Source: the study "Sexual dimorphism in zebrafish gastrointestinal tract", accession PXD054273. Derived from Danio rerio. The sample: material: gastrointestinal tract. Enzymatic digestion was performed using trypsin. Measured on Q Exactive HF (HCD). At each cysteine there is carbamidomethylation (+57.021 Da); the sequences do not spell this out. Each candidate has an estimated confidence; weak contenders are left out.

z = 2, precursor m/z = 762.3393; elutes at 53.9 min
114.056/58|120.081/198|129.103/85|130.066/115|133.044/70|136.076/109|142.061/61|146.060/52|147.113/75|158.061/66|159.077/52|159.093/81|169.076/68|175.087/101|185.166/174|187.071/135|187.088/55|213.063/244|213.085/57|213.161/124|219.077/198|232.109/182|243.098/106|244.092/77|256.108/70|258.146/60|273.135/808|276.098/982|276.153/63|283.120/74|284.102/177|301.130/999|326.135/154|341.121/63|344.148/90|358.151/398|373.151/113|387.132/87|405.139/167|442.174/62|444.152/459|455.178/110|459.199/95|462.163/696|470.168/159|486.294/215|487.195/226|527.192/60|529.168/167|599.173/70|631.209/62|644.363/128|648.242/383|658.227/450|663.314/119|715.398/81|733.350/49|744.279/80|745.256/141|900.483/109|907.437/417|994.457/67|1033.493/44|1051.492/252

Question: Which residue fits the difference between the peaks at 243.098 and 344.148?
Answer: They sit 101.050 apart, and that matches threonine (T) (residue mass 101.048).

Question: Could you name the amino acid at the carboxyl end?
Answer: Lysine, i.e. K.

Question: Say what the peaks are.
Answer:
147.113 → y1+
276.153 → y2+
663.314 → y6+
907.437 → y8+
1051.492 → y10+
114.056 → b1+
243.098 → b2+
344.148 → b3+
129.103 → y1-H2O+
258.146 → y2-H2O+
326.135 → b3-H2O+
455.178 → b4-H2O+
120.081 → Imm-F
133.044 → Imm-C(cam)

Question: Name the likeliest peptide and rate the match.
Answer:
1. [+42.0106]-AETEGSPFGGCLEK | very strong